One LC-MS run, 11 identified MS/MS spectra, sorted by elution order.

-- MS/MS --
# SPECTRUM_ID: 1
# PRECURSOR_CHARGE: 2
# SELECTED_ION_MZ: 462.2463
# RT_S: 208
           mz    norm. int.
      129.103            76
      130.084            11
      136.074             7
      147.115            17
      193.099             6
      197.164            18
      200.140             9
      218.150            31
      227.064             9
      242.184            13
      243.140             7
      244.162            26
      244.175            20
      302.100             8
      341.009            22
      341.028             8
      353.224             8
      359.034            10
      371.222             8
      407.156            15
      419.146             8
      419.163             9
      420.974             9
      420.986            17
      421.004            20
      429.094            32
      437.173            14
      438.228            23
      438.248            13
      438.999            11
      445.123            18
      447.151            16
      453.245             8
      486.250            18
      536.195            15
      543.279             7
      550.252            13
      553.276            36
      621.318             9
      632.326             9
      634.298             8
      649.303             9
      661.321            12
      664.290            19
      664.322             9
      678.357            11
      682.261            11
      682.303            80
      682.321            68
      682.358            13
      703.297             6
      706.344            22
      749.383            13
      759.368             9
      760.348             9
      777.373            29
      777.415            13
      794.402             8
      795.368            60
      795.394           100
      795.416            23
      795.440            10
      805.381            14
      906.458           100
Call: KIEDGYAK
Probability: 0.99
Bond coverage: 7 of 7 | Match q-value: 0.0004 | Precursor neutral mass: 922.478 Da
Fragment ions: y7+ = 795.39, y6+ = 682.30, y1-H2O+ = 129.10, y2+ = 218.15, b7+ = 777.37, y4+ = 438.23, b6+ = 706.34, y6-H2O+ = 664.29, b4+ = 486.25, y1+ = 147.12, DGYA internal = 407.16, a7+ = 749.38, b2+ = 242.18, y1-NH3+ = 130.08, b7-NH3+ = 760.35, b7-H2O+ = 759.37, y2-H2O+ = 200.14, b3-H2O+ = 353.22, EDG internal = 302.10, b3+ = 371.22, precursor-H2O++ = 453.25, imm(Y) = 136.07, b5+ = 543.28

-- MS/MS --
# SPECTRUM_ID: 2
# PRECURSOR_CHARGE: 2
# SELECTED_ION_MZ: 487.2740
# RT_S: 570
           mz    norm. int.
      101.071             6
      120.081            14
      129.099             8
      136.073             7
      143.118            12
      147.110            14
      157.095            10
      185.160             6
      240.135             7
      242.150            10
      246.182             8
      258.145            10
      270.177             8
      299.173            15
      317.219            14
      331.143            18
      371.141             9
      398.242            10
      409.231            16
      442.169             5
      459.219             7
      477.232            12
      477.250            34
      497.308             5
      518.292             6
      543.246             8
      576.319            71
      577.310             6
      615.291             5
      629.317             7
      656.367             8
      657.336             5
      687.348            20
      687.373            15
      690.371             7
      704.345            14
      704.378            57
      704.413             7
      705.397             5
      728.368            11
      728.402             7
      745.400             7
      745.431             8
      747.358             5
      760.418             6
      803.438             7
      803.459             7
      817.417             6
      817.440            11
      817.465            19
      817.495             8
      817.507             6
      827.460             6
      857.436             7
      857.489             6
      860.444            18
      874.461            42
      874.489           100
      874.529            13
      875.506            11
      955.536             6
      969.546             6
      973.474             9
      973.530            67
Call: VGLQVC(cam)AVK
Probability: 0.90
Bond coverage: 8 of 8 | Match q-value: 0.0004 | Precursor neutral mass: 972.533 Da
Fragment ions: y8+ = 874.49, y5+ = 576.32, y6+ = 704.38, y4+ = 477.25, y6-NH3+ = 687.35, y7+ = 817.47, VC(cam)A internal = 331.14, y7++ = 409.23, GLQ internal = 299.17, y1+ = 147.11, y3+ = 317.22, b7+ = 728.37, LQ internal = 242.15, b4+ = 398.24, b2+ = 157.10, y2+ = 246.18, b3+ = 270.18, b8+ = 827.46, imm(Q) = 101.07, b5+ = 497.31, b6+ = 657.34

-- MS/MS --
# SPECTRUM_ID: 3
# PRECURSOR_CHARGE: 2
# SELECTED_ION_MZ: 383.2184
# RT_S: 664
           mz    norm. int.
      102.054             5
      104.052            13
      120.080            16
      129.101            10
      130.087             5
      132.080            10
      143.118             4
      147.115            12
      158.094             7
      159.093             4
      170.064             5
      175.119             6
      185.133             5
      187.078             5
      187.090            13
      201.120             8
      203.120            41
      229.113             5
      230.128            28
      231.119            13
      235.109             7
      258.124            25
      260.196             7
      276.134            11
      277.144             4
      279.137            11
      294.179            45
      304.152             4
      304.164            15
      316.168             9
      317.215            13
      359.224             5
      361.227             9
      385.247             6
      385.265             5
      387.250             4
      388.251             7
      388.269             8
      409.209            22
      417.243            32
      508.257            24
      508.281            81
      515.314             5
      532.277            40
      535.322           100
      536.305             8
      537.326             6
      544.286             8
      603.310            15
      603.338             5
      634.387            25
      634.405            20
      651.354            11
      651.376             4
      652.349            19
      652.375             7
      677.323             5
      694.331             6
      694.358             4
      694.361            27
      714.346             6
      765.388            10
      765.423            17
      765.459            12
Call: MVFAGLK
Probability: 0.99
Bond coverage: 6 of 6 | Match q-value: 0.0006 | Precursor neutral mass: 764.422 Da
Fragment ions: y5+ = 535.32, a2+ = 203.12, y6+ = 634.39, imm(F) = 120.08, imm(M) = 104.05, b2+ = 231.12, y3+ = 317.22, y1+ = 147.12, FAG internal = 276.13, y1-H2O+ = 129.10, y4+ = 388.25, y2+ = 260.20, y1-NH3+ = 130.09

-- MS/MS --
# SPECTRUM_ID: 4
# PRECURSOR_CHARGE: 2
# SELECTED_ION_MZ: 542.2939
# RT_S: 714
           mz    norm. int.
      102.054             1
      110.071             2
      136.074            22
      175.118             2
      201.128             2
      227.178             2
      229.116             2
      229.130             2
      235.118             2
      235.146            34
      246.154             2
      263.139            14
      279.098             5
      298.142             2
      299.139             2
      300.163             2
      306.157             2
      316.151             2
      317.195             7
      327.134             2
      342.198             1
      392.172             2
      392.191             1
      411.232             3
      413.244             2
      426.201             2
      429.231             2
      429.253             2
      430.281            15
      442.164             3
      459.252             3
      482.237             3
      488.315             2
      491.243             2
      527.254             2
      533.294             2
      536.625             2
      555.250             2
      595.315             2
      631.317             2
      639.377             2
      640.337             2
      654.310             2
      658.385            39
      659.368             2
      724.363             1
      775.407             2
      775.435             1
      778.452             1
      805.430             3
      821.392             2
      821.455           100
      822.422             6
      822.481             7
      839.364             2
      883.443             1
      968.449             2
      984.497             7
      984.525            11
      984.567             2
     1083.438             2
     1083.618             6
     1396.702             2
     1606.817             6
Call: VYYDIIAAR
Probability: 0.99
Bond coverage: 7 of 8 | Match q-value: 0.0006 | Precursor neutral mass: 1082.573 Da
Fragment ions: y7+ = 821.46, y6+ = 658.39, a2+ = 235.15, imm(Y) = 136.07, y4+ = 430.28, b2+ = 263.14, y8+ = 984.53, y3+ = 317.20, YD internal = 279.10, YYD internal = 442.16, y7++ = 411.23, y3-NH3+ = 300.16, YY-CO internal = 299.14, II internal = 227.18, y4-NH3+ = 413.24, y2+ = 246.15, b3+ = 426.20, y1+ = 175.12, YY internal = 327.13, b5+ = 654.31, y2-NH3+ = 229.13, precursor-H2O++ = 533.29

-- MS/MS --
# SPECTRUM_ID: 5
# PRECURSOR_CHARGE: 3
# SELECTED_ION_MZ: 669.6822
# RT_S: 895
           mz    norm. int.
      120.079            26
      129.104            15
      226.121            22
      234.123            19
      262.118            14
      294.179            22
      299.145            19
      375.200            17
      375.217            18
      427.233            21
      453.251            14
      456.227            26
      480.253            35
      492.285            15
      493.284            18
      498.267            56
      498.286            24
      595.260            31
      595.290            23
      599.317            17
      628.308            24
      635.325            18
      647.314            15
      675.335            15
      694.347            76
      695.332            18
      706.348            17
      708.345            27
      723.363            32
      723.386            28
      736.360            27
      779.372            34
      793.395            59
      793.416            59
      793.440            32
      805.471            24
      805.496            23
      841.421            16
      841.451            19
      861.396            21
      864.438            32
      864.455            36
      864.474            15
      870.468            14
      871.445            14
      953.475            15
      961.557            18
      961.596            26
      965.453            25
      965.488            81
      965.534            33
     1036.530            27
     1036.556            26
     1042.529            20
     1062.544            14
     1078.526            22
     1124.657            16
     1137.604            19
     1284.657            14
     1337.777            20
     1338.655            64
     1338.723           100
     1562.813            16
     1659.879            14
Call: IGQQAPQFTATAVVDGEFK
Probability: 0.99
Bond coverage: 10 of 18 | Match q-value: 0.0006 | Precursor neutral mass: 2006.025 Da
Fragment ions: y9+ = 965.49, y6+ = 694.35, y7+ = 793.42, b5+ = 498.27, y4+ = 480.25, y8+ = 864.44, b7+ = 723.39, y10+ = 1036.53, imm(F) = 120.08, y2+ = 294.18, b4+ = 427.23, b10+ = 1042.53, b7-NH3+ = 706.35, y15-H2O+ = 1562.81, y1-H2O+ = 129.10, b9-H2O+ = 953.48, y12+ = 1284.66

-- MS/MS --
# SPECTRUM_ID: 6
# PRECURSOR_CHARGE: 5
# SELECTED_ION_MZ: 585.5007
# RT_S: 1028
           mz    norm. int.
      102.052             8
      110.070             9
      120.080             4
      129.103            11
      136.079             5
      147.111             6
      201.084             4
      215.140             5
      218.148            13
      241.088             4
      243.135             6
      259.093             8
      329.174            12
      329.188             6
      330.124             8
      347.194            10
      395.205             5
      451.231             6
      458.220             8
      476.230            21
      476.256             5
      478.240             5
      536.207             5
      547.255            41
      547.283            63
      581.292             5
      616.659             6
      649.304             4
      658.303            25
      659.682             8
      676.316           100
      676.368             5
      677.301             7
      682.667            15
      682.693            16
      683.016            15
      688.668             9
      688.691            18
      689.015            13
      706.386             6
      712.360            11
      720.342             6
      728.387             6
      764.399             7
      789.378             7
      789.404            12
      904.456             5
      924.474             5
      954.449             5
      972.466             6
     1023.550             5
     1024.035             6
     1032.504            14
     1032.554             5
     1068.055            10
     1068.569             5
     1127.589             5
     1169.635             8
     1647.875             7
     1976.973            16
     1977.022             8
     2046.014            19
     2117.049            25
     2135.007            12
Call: KVENEKEDLQLALHEAESALEAEEAK
Probability: 0.90
Bond coverage: 12 of 25 | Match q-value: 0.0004 | Precursor neutral mass: 2922.467 Da
Fragment ions: y6+ = 676.32, b19-H2O+ = 2117.05, y6-H2O+ = 658.30, y4+ = 476.23, b18-H2O+ = 2046.01, b18+++ = 688.69, b17+ = 1976.97, b18++ = 1032.50, y2+ = 218.15, y7+ = 789.40, y1-H2O+ = 129.10, b19+++ = 712.36, b19++ = 1068.06, y3+ = 347.19, imm(H) = 110.07, y4-H2O+ = 458.22, EE internal = 259.09, b17+++ = 659.68, b14+ = 1647.88, y1+ = 147.11, y3-H2O+ = 329.19, ALHE internal = 451.23, b6+ = 728.39, LE internal = 243.14, b16+++ = 616.66, b8+ = 972.47, y7++ = 395.21, b8-H2O+ = 954.45, b16++ = 924.47, LE-CO internal = 215.14

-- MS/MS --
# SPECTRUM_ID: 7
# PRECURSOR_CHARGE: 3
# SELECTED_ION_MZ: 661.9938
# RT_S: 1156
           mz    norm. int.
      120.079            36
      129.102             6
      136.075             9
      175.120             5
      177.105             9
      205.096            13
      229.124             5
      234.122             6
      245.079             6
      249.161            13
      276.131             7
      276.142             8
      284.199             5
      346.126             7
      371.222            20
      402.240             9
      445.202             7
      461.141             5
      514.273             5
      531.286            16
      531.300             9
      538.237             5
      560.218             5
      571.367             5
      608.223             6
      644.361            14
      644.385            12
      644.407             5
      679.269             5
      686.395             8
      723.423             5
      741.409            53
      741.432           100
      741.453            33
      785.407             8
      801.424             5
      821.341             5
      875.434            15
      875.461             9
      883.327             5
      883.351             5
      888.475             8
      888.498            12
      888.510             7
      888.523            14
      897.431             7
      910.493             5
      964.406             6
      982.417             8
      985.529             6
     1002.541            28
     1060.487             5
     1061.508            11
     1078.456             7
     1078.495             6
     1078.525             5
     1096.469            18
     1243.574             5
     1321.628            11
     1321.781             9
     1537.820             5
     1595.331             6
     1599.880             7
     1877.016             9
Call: GFAFDTEDVNFPLENLR
Probability: 0.99
Bond coverage: 11 of 16 | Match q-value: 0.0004 | Precursor neutral mass: 1982.960 Da
Fragment ions: y6+ = 741.43, imm(F) = 120.08, y8+ = 1002.54, y6++ = 371.22, b10+ = 1096.47, y4+ = 531.29, y5+ = 644.36, b2+ = 205.10, y7+ = 888.50, a2+ = 177.11, y3+ = 402.24, b9+ = 982.42, b3+ = 276.13, DTE internal = 346.13, b10-H2O+ = 1078.46, ED internal = 245.08, y8-NH3+ = 985.53, b9-H2O+ = 964.41, b8+ = 883.35, y6-H2O+ = 723.42, b5+ = 538.24, y1+ = 175.12

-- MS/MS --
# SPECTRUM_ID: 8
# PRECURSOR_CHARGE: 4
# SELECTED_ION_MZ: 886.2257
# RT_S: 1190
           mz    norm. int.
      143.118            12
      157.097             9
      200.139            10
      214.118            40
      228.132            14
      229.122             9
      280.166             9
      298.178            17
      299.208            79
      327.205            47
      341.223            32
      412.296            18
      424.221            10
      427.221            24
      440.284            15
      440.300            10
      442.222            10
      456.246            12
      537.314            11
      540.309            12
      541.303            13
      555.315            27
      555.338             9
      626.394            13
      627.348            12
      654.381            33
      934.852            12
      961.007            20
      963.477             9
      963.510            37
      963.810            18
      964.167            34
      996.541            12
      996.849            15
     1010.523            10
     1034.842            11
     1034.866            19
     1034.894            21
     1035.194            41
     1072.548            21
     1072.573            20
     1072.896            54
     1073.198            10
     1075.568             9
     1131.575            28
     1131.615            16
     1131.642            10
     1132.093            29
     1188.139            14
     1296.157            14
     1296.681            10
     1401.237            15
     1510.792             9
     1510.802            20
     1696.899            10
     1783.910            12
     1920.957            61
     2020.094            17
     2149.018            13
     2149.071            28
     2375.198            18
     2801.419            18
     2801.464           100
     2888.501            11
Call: VGGILDVSPISEIIEVHSADTFTRPTYAGNALAK
Probability: 0.90
Bond coverage: 16 of 33 | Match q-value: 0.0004 | Precursor neutral mass: 3540.874 Da
Fragment ions: y26+ = 2801.46, a4+ = 299.21, y18+ = 1920.96, b4+ = 327.21, y29+++ iso1 = 1035.19, b3+ = 214.12, y27+++ = 963.51, b7+ = 654.38, y20+ = 2149.07, y21++ = 1131.58, b6+ = 555.32, PISE internal = 427.22, y30+++ = 1072.55, y14+ = 1510.80, y29+++ = 1034.87, a5+ = 412.30, y22+ = 2375.20, SPI internal = 298.18, y26++ = 1401.24, b5+ = 440.28, y24++ = 1296.16, y22++ = 1188.14, y17+ = 1783.91, y7-NH3+ = 627.35, y28+++ = 996.54, y27+ = 2888.50, y2-H2O+ = 200.14, y19++ = 1010.52, y16+ = 1696.90, SPI-H2O internal = 280.17, b2+ = 157.10

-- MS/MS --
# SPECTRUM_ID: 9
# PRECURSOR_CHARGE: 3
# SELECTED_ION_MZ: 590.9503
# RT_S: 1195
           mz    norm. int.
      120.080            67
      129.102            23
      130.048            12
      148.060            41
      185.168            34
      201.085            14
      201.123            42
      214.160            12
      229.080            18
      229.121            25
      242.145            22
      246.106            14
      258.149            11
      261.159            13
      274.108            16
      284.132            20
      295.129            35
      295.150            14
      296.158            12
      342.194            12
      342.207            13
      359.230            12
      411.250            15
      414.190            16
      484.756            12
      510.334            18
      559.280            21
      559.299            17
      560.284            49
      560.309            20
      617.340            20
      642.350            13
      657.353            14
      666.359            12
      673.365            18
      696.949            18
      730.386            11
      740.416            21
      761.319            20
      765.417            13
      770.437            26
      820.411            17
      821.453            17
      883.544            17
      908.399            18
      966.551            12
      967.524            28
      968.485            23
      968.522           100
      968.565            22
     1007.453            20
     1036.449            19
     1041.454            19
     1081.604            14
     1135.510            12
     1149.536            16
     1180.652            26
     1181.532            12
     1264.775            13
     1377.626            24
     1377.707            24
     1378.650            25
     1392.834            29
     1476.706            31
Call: DILQFIC(cam)DKEDVFE
Probability: 0.90
Bond coverage: 6 of 13 | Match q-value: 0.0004 | Precursor neutral mass: 1769.829 Da
Fragment ions: imm(F) = 120.08, a2+ = 201.12, y1+ = 148.06, y2+ = 295.13, b12+ = 1476.71, b2+ = 229.12, b11+ = 1377.63, b5+ = 617.34, b3+ = 342.21, y1-H2O+ = 130.05

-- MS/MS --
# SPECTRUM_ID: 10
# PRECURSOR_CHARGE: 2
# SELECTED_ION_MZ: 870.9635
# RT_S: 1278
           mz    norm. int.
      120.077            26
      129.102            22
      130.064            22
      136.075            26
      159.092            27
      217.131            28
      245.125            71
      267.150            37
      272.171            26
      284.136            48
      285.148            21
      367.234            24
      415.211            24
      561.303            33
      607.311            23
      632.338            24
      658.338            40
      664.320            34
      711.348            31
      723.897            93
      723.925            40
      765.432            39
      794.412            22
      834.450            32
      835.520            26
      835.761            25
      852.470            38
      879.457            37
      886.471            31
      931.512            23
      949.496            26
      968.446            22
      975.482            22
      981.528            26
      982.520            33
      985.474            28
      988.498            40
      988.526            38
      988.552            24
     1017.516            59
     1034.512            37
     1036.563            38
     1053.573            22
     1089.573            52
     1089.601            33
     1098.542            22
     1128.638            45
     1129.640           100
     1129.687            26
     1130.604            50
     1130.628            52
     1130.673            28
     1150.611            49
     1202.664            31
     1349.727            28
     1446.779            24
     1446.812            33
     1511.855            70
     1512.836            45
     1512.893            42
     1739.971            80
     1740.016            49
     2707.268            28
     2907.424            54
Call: FFPFITGSVLAGIDEK
Probability: 0.90
Bond coverage: 7 of 15 | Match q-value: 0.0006 | Precursor neutral mass: 1739.912 Da
Fragment ions: y14++ = 723.90, y11+ = 1089.57, y10+ = 988.53, a2+ = 267.15, b8-H2O+ = 879.46, y12+ = 1202.66, y13+ = 1349.73, y6+ = 632.34, y14+ = 1446.78, y9+ = 931.51, y1-H2O+ = 129.10

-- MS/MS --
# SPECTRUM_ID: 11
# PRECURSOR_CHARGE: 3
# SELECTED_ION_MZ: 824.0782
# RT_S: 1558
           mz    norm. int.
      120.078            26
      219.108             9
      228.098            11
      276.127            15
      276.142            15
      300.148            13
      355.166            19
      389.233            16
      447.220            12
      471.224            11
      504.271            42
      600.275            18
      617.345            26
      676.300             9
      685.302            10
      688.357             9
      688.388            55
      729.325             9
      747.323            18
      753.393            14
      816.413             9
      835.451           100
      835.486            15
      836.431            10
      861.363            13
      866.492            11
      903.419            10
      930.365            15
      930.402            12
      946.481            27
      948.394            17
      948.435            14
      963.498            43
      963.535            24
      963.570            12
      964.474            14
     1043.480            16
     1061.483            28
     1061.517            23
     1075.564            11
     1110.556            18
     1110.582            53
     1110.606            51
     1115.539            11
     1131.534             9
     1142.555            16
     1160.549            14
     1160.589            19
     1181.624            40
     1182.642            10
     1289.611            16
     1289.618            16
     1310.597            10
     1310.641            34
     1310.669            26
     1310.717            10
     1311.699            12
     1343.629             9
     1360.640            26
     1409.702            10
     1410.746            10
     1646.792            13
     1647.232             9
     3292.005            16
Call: ASSPQEFNSLVEAFQFALDLEK
Probability: 0.99
Bond coverage: 14 of 21 | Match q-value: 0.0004 | Precursor neutral mass: 2469.213 Da
Fragment ions: y7+ = 835.45, y6+ = 688.39, y9+ = 1110.58, y8+ = 963.50, y4+ = 504.27, y10+ = 1181.62, b10+ = 1061.48, y8-NH3+ = 946.48, y5+ = 617.35, b13+ = 1360.64, imm(F) = 120.08, y11+ = 1310.67, b7+ = 747.32, b9+ = 948.39, b12+ = 1289.61, b11-H2O+ = 1142.56, y3+ = 389.23, b10-H2O+ = 1043.48, b11+ = 1160.55, y13-NH3++ = 753.39, b8+ = 861.36, b9-H2O+ = 930.40, VEAF internal = 447.22, b3-H2O+ = 228.10, b5+ = 471.22, y12+ = 1409.70, b7-H2O+ = 729.33, b13-NH3+ = 1343.63

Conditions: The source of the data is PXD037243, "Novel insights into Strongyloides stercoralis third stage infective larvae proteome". The sample analysed here came from Strongyloides stercoralis. 10,000 iL3 lysed in RapiGest/TEAB with sonication; reduced (TCEP), alkylated (iodoacetamide), trypsin-digested, C18 cleanup. Micro-LC (Halo C18) and nano-LC (PepMap C18) with TripleTOF 5600+ DDA; searched with ProteinPilot/Mascot against S. stercoralis UniProt. Experimental condition: material: infective third-stage larvae (iL3); time: 3 days agar plate culture; extract: RapiGest SF in TEAB lysate, tryptic digest. The proteins were cleaved with trypsin. Which instrument? TripleTOF 5600.